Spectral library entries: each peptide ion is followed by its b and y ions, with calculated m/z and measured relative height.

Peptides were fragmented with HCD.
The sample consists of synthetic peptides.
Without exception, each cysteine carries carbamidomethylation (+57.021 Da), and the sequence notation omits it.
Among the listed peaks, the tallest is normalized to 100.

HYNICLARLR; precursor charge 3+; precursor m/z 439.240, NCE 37
| 175.119 | 85 | (y1);
| 288.203 | 15 | (y2);
| 301.130 | 27 | (b2);
| 314.716 | 4 | (y5++);
| 394.732 | 6 | (y6++);
| 415.172 | 6 | (b3);
| 444.304 | 4 | (y3);
| 451.274 | 27 | (y7++);
| 508.295 | 67 | (y8++);
| 515.341 | 6 | (y4);
| 528.257 | 6 | (b4);
| 589.827 | 100 | (y9++);
| 628.425 | 13 | (y5);
| 788.456 | 15 | (y6);
| 901.540 | 5 | (y7)

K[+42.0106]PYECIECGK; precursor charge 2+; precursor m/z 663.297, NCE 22
| 147.113 | 4 | (y1);
| 204.134 | 22 | (y2);
| 268.166 | 55 | (b2);
| 364.165 | 45 | (y3);
| 431.229 | 33 | (b3);
| 493.208 | 23 | (y4);
| 529.718 | 22 | (y8++);
| 560.271 | 28 | (b4);
| 578.244 | 96 | (y9++);
| 606.292 | 11 | (y5);
| 720.302 | 9 | (b5);
| 766.322 | 39 | (y6);
| 833.386 | 18 | (b6);
| 895.365 | 36 | (y7);
| 962.429 | 38 | (b7);
| 1058.428 | 100 | (y8);
| 1122.459 | 14 | (b8);
| 1155.481 | 86 | (y9);
| 1179.481 | 9 | (b9)

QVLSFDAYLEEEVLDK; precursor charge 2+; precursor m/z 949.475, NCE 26
| 228.134 | 100 | (b2);
| 262.140 | 24 | (y2);
| 341.218 | 41 | (b3);
| 375.224 | 33 | (y3);
| 428.250 | 8 | (b4);
| 474.292 | 23 | (y4);
| 603.335 | 9 | (y5);
| 732.377 | 23 | (y6);
| 861.420 | 60 | (y7);
| 974.504 | 81 | (y8);
| 1137.567 | 81 | (y9);
| 1208.604 | 54 | (y10);
| 1323.631 | 87 | (y11);
| 1470.700 | 43 | (y12);
| 1557.732 | 60 | (y13);
| 1670.816 | 51 | (y14)